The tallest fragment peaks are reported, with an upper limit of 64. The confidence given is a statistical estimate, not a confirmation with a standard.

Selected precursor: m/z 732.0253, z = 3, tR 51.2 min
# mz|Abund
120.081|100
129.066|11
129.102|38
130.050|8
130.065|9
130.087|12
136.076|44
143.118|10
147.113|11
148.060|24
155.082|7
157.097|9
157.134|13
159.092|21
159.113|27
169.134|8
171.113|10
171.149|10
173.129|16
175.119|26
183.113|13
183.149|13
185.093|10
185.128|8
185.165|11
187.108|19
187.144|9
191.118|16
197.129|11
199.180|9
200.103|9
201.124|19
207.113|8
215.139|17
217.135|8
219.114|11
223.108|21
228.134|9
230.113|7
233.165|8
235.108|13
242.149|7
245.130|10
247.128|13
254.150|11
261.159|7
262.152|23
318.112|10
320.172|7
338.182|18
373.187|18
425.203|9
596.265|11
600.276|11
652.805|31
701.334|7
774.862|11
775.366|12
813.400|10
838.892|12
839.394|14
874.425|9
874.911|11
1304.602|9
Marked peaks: 148.060 [y1 +E], 247.128 [y2 +V], 201.124 [b2 +SL], 338.182 [b3 +H], 600.276 [b5 +FD], 596.265 [b10^2], 1304.602 [b11 +L], 652.805 [b11^2], 701.334 [b12^2 +P], 774.862 [b13^2 +F], 838.892 [b14^2 +Q], 874.425 [b15^2 +A], 130.050 [y1-18], 183.113 [b2-18], 320.172 [b3-18], 173.129 [a2], 373.187 [int(PFQ)], 120.081 [imm F], 775.366 [b13^2 iso1], 839.394 [b14^2 iso1]
Leading candidate: SLHFDPQDHNLPFQAISVE
Assignment confidence: 0.99
PTMs: none; Theoretical neutral mass: 2193.0491 Da; Precursor mass error: +2.3 ppm; Matched intensity: 39%; Bond coverage: 11 of 18; From protein: Low-density lipoprotein receptor-related protein 2 (Lrp2, A2ARV4); Position in protein: 2401-2419; Organism: Mus musculus; Observed mass: 2193.054 Da

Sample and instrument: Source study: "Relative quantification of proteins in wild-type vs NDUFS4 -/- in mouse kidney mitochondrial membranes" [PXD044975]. The biological source of the sample is Mus musculus. Sample details: material: kidney mitochondrial membranes; genotype: wild type; health: healthy; time: age 4-5 weeks. Protease for the digest: trypsin. Instrument = Q Exactive HF; fragmentation = HCD.